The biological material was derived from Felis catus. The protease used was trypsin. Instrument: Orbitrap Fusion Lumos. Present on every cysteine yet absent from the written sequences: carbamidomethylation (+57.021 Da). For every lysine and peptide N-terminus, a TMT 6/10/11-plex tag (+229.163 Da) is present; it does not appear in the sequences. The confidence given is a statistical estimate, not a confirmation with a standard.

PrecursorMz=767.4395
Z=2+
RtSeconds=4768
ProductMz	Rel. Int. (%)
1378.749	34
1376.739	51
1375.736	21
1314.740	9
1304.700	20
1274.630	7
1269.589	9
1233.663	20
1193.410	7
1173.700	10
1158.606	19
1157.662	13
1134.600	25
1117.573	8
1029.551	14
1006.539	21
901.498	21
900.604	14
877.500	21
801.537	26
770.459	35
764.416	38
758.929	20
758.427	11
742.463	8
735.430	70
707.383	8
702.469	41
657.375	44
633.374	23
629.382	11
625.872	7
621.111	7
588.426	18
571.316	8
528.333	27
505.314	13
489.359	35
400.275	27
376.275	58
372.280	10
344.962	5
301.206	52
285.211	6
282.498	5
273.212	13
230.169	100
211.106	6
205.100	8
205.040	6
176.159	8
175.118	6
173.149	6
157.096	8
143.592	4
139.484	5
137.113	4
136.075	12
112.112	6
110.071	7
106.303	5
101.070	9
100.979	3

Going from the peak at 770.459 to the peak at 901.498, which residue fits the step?
The separation is 131.039, consistent with methionine (M) at residue mass 131.040.

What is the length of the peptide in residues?
9 residues long.

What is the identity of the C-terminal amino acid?
K, lysine.

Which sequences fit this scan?
AVQEIMQEK 99%

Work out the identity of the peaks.
immonium Q 101.07, tag ion 230.17, a(1) 273.21, b(1) 301.21, a(2) 372.28, y(1) 376.28, b(2) 400.28, y(2) 505.31, b(3) 528.33, a(4) 629.38, y(3) 633.37, b(4) 657.38, a(5) 742.46, precursor-18^2+ 758.43, precursor-17^2+ 758.93, y(4) 764.42, b(5) 770.46, y(5) 877.50, b(6) 901.50, y(6) 1006.54, b(7) 1029.55, y(7)-17 1117.57, y(7) 1134.60, b(8) 1158.61, y(8) 1233.66